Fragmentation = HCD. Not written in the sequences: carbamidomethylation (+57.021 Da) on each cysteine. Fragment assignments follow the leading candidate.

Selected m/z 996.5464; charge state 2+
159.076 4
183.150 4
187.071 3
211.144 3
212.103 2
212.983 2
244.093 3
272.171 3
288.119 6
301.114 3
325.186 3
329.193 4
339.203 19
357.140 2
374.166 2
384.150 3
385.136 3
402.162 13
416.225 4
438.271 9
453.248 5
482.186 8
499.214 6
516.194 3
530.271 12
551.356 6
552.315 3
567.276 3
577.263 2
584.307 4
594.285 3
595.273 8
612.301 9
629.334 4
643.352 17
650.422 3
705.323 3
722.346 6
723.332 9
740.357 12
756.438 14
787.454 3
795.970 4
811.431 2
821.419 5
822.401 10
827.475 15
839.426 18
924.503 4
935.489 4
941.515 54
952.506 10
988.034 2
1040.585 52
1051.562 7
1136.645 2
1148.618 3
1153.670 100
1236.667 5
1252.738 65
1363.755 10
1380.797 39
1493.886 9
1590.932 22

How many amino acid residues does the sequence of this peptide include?
Peptide length = 19 residues.

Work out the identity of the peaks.
272.17 (y2 +PR); 329.19 (y3 +G); 416.23 (y4 +S); 530.27 (y5 +N); 643.35 (y6 +I); 756.44 (y7 +I); 827.48 (y8 +A); 941.52 (y9 +N); 1040.59 (y10 +V); 1153.67 (y11 +L); 1252.74 (y12 +V); 1380.80 (y13 +Q); 1493.89 (y14 +L); 1590.93 (y15 +P); 795.97 (y15(2+)); 159.08 (b2 +TG); 288.12 (b3 +E); 402.16 (b4 +N); 499.21 (b5 +P); 612.30 (b6 +L); 740.36 (b7 +Q); 839.43 (b8 +V); 952.51 (b9 +L); 1236.67 (b12 +VNA); 1136.65 (y11-NH3); 787.45 (y15-NH3(2+)); 384.15 (b4-H2O); 385.14 (b4-NH3); 482.19 (b5-NH3); 594.29 (b6-H2O); 595.27 (b6-NH3); 722.35 (b7-H2O); 723.33 (b7-NH3); 821.42 (b8-H2O); 822.40 (b8-NH3); 935.49 (b9-NH3); 374.17 (a4); 584.31 (a6); 811.43 (a8); 988.03 (precursor-NH3(2+)); 183.15 (int(PL-CO)); 187.07 (int(GE)); 211.14 (int(PL)); 212.10 (int(NP)); 244.09 (int(EN)); 301.11 (int(GEN)); 325.19 (int(NPL)); 339.20 (int(PLQ)); 438.27 (int(PLQV)); 453.25 (int(NPLQ)); 551.36 (int(PLQVL)); 650.42 (int(PLQVLV))

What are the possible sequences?
TGENPLQVLVNAIINSGPR [secure]

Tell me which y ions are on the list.
y2, y3, y4, y5, y6, y7, y8, y9, y10, y11, y12, y13, y14 and y15.

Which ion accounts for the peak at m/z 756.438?
m/z 756.438 is labelled y7, which refers to the last 7 residues (IINSGPR), charge 1+.

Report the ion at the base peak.
m/z 1153.670 is identified as y11, representing the last 11 residues (LVNAIINSGPR), charge 1+.

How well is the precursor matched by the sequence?
The m/z calculates to 996.5473, so the error is -0.9 ppm.